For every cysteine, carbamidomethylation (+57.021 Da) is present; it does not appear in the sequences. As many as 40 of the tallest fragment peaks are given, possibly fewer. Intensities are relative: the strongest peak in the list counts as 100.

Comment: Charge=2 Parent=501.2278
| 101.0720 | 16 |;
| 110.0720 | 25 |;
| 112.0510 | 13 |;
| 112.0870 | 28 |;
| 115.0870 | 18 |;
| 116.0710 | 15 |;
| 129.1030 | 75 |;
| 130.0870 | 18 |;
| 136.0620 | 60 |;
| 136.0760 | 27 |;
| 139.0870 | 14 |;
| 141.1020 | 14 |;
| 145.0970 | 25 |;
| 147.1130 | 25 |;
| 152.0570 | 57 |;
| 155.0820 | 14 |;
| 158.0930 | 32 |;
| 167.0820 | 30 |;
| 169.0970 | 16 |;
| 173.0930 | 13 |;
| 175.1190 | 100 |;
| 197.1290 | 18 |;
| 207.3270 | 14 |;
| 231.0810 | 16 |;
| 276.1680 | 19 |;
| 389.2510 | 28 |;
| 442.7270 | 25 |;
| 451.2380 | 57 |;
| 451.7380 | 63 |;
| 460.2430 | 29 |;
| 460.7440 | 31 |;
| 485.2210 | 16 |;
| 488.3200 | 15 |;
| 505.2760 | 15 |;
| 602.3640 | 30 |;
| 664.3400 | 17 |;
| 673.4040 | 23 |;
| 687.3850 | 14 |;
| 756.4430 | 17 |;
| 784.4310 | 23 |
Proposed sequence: M(+15.99)T(+79.97)ANVITR, probability 99%
Modified residues: oxidation on M1 and phosphorylation on T2
Monoisotopic mass: 1000.4413 Da
Share of listed intensity explained: 28%
Bonds covered: 6 of 7
Protein: Serine/threonine-protein kinase (prk-3, Q1K6P8)
Observed mass: 1000.441 Da
Order not shown by the fragments: M1-T2
Identified fragments:
* 175.1190 = y1+
* 276.1680 = y2+
* 389.2510 = y3+
* 488.3200 = y4+
* 602.3640 = y5+
* 673.4040 = y6+
* 158.0930 = y1-NH3+
* 756.4430 = y7-H3PO4+
* 231.0810 = b2-H3PO4+
* 112.0870 = immonium R-NH3

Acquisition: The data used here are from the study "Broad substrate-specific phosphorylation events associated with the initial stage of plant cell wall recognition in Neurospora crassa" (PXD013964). Sample: Neurospora crassa. The sample: strain: FGSC 2489; genotype: wild type; medium: Vogel's salts, pre-grown on 2% sucrose; treatment: D-galacturonic acid + L-rhamnose; dose: 1 mM each; time: 2 minute; extract: IMAC phosphopeptide enrichment. Protease for the digest: trypsin. MS used: Q Exactive.